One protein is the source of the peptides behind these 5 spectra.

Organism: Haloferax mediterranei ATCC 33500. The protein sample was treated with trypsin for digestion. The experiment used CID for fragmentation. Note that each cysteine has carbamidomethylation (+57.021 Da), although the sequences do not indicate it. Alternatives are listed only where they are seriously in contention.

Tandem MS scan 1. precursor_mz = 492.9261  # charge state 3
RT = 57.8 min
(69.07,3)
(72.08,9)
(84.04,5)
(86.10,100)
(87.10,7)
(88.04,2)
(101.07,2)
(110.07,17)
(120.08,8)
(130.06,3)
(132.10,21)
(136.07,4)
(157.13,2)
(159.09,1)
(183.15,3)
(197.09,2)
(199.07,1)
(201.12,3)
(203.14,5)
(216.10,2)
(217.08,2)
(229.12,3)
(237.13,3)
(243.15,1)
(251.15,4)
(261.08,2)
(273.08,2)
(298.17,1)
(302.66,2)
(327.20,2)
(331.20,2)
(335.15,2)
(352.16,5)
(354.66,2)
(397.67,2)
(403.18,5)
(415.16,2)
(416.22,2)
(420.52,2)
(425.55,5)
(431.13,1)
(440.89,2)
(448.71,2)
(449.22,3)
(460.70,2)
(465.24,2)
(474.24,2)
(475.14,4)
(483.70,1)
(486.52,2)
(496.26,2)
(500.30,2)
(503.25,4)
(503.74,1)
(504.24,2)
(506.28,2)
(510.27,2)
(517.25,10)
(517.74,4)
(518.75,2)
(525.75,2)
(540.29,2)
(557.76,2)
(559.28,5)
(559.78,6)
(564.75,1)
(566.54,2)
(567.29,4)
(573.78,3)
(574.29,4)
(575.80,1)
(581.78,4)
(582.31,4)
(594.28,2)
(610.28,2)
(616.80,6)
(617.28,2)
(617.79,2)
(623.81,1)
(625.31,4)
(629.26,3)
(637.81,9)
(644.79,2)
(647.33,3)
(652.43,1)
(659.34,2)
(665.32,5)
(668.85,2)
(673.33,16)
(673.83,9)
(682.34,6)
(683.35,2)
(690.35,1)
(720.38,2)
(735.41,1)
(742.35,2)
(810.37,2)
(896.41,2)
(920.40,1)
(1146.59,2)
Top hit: IDVHYNPGHIQAI - 0.99
Ions assigned: 72.08: imm. V, 84.04: imm. Q-NH3, 86.10: imm. L/I, 87.10: imm. L/I isotope, 88.04: imm. D, 101.07: imm. Q, 110.07: imm. H, 132.10: y1, 136.07: imm. Y, 201.12: a2, 203.14: y2, 229.12: b2, 237.13: VH internal, 251.15: HI internal, 331.20: y3, 352.16: DVH internal, 448.71: b8++, 465.24: b4, 517.25: b9++, 573.78: b10++, 610.28: b5-H2O, 637.81: b11++, 673.33: b12++, 673.83: y12-NH3++, 682.34: y12++, 735.41: y7, 742.35: b6, 896.41: b8

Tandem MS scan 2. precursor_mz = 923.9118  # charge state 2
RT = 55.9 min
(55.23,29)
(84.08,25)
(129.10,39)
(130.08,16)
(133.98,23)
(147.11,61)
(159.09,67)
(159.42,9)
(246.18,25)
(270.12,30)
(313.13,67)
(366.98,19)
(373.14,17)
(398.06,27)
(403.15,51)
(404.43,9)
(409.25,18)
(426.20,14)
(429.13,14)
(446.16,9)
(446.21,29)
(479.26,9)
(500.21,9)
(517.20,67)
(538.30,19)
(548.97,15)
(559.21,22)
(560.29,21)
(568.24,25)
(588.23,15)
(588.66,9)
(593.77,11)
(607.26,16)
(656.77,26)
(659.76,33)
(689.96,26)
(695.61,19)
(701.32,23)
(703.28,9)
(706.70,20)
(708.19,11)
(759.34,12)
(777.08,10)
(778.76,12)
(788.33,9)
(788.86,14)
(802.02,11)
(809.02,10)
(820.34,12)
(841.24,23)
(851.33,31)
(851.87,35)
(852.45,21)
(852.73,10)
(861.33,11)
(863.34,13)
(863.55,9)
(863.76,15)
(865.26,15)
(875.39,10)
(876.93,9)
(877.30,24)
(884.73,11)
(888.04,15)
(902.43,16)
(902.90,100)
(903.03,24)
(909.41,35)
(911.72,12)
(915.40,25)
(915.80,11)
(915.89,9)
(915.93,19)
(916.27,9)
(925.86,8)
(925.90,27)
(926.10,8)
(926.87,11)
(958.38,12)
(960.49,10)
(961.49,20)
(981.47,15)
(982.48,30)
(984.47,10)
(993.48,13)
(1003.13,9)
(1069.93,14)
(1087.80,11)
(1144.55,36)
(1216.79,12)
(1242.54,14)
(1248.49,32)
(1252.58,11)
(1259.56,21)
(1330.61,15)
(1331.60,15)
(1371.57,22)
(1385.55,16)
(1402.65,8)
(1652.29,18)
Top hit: (+43.01)-TWDAADYEGEKEYVK - 0.90
Ions assigned: 129.10: y1-H2O, 130.08: y1-NH3, 147.11: y1, 159.09: imm. W, 246.18: y2, 313.13: b2-H2O, 409.25: y3, 446.16: b3, 517.20: b4, 538.30: y4, 588.23: b5, 701.32: y12++, 703.28: b6, 851.87: y14++, 852.45: y7, 915.40: precursor-NH3++, 981.47: y8, 1144.55: y9, 1242.54: y10-NH3, 1259.56: y10, 1330.61: y11, 1331.60: y11 isotope

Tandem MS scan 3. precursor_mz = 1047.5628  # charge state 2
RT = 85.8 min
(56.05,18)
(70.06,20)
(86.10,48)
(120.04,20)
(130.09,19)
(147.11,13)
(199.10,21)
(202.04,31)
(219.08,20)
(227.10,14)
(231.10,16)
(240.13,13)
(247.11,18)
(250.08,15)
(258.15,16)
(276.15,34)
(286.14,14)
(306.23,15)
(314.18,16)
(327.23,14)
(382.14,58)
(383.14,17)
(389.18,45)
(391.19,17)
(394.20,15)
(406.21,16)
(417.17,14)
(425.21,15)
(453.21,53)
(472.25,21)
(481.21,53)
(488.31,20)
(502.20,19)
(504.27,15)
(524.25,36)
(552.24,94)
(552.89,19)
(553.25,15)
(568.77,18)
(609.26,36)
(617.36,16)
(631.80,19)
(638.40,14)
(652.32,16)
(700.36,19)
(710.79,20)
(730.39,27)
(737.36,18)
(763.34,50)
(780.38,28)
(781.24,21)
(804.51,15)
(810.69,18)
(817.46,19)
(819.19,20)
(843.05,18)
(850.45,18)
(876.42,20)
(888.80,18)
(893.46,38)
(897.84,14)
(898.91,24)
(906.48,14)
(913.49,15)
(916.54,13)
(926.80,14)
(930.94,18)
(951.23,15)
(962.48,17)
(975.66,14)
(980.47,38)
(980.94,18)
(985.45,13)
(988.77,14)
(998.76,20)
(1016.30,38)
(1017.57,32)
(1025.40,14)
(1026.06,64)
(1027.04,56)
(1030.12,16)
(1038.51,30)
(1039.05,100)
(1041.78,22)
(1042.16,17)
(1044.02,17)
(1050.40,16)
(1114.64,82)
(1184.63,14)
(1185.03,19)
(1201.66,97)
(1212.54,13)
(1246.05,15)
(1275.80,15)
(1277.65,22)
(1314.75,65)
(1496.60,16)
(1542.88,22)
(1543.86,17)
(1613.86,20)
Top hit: YAM(+15.99)VAGK(+43.01)LSPTVSIIDIEK - 0.90
Ions assigned: 70.06: imm. P, 86.10: imm. L/I, 130.09: y1-NH3, 147.11: y1, 199.10: PT internal, 219.08: AM(+15.99) internal, 247.11: M(+15.99)V internal, 258.15: y2-H2O, 276.15: y2, 286.14: SPT internal, 382.14: b3, 389.18: AM(+15.99)VA internal, 453.21: a4, 481.21: b4, 504.27: y4, 552.24: b5, 609.26: b6, 617.36: y5, 730.39: b14-H2O++, 763.34: b7-NH3, 780.38: b7, 817.46: y7, 876.42: b8-NH3, 893.46: b8, 916.54: y8, 962.48: b9-H2O, 980.47: b9, 1017.57: y9, 1039.05: precursor-NH3++, 1114.64: y10, 1184.63: y11-NH3, 1201.66: y11, 1277.65: b12, 1314.75: y12, 1542.88: y14

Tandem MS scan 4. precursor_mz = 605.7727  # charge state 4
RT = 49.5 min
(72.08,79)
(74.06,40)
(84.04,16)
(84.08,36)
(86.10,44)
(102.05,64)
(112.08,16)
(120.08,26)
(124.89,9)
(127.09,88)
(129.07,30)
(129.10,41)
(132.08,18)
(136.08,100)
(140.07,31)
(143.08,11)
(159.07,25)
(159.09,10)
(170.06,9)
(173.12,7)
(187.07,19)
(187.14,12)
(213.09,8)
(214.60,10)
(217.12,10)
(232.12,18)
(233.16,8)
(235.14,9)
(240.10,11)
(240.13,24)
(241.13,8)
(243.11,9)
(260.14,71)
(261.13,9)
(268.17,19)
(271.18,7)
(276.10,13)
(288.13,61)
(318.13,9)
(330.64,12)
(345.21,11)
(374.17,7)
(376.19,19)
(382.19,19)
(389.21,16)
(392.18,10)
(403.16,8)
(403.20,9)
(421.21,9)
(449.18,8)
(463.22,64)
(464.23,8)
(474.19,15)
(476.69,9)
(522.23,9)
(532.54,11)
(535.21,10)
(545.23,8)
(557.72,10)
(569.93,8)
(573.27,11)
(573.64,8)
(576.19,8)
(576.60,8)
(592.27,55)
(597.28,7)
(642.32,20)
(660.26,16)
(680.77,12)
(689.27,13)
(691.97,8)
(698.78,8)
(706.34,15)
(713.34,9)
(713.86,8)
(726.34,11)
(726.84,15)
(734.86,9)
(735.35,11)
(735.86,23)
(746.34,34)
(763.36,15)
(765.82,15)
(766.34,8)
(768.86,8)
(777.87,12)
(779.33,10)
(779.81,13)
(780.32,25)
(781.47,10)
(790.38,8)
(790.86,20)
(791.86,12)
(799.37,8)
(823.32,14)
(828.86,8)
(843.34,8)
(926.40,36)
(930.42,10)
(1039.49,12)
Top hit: TWDAADYEGEKEYVK(+43.01)ESNSR - 0.90
Ions assigned: 72.08: imm. V, 74.06: a1, 84.04: imm. E-H2O, 84.08: imm. K-NH3, 102.05: imm. E, 136.08: imm. Y, 159.09: imm. W, 232.12: y4++, 260.14: a2, 288.13: b2, 374.17: EYV-H2O internal, 376.19: y3, 382.19: y6++, 392.18: EYV internal, 403.16: b3, 403.20: KEY-H2O internal, 421.21: KEY internal, 463.22: y4, 474.19: b4, 545.23: b5, 592.27: y5, 660.26: b6, 689.27: b12-H2O++, 706.34: y11++, 726.34: y12-NH3++, 726.84: y12-NH3++ isotope, 734.86: y12++, 746.34: y6-NH3, 763.36: y6, 779.81: b13++, 780.32: b13++ isotope, 790.86: y13-NH3++, 799.37: y13++, 823.32: b7

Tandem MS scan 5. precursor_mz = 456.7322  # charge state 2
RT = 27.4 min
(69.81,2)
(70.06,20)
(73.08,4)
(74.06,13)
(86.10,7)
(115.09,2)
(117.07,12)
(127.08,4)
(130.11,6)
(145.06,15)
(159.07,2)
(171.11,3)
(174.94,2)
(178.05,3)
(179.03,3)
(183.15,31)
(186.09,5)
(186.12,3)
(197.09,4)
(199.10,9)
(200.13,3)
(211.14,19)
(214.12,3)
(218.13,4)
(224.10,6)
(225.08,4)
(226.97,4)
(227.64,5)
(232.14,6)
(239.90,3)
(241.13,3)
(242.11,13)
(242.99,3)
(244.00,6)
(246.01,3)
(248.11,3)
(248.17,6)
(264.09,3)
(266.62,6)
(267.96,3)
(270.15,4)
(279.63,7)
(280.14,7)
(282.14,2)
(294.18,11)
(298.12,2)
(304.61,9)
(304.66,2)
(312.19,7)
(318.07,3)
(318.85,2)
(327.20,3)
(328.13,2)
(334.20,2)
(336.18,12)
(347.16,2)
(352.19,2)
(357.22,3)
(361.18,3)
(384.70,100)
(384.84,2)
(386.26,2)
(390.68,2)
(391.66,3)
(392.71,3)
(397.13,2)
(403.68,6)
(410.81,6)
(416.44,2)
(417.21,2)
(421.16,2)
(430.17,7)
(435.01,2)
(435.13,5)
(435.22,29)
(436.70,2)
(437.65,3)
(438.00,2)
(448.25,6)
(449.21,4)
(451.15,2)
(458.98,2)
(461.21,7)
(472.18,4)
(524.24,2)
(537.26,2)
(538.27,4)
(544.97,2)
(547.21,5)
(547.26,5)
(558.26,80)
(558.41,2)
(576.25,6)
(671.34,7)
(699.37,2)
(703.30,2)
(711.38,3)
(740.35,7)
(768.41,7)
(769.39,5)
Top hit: (+43.01)-TPLPNDGR - 0.85
Ions assigned: 70.06: imm. P, 86.10: imm. L/I, 117.07: a1, 145.06: b1, 183.15: PL-CO internal, 211.14: PL internal, 214.12: a2, 224.10: b2-H2O, 232.14: y2, 242.11: b2, 327.20: a3, 336.18: y6++, 347.16: y3, 384.70: y7++, 461.21: y4, 537.26: PLPND internal, 558.26: y5, 671.34: y6, 768.41: y7

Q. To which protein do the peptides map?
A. Nitrous-oxide reductase (nosZ, I3R9L6).

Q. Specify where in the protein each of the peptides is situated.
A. TPLPNDGR (237-244), YAMVAGKLSPTVSIIDIEK (374-392), IDVHYNPGHIQAI (457-469), TWDAADYEGEKEYVK (547-561), TWDAADYEGEKEYVKESNSR (547-566).

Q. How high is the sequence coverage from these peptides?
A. The sequence coverage is 60 of 670 residues, equal to 9%.